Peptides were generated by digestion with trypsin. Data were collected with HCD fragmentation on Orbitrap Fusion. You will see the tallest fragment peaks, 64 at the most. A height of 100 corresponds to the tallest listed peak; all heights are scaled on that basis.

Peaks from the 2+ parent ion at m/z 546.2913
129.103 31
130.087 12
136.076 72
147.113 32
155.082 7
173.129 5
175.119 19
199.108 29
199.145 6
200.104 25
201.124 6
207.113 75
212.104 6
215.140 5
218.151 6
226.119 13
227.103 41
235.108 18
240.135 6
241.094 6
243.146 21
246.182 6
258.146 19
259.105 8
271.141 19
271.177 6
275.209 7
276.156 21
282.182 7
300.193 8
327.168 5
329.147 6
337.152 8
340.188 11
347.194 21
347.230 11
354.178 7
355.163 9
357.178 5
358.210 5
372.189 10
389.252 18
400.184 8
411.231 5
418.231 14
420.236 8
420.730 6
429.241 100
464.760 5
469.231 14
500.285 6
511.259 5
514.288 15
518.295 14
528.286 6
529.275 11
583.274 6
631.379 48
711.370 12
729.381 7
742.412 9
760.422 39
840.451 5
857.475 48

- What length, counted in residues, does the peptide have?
  Peptide length = 9 residues.

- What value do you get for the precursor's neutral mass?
  Computed: 1090.568 Da. Method: (m/z − 1.00728) × 2.

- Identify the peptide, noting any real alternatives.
  - YAPELENKK: 0.99

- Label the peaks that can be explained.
  y1 (147.113), y2 (275.209), y3 (389.252), y4 (518.295), y5 (631.379), y6 (760.422), y7 (857.475), y7^2 (429.241), y8^2 (464.760), b2 (235.108), y1-18 (129.103), y1-17 (130.087), y4-18 (500.285), y6-18 (742.412), y7-17 (840.451), y7-18^2 (420.236), y7-17^2 (420.730), a2 (207.113), PE-28 internal (199.108), PE internal (227.103), NK internal (243.146), PEL internal (340.188), ENK-18 internal (354.178), LEN internal (357.178), ENK internal (372.189), PELE internal (469.231), PELEN internal (583.274), PELENK internal (711.370), imm Y (136.076)

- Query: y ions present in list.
  y1, y2, y3, y4, y5, y6, y7 and y8.

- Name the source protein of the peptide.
  NMT1/THI5-like protein (HMPREF0397_0386, D5RB01), residues 268 to 276.

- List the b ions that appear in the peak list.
  b2.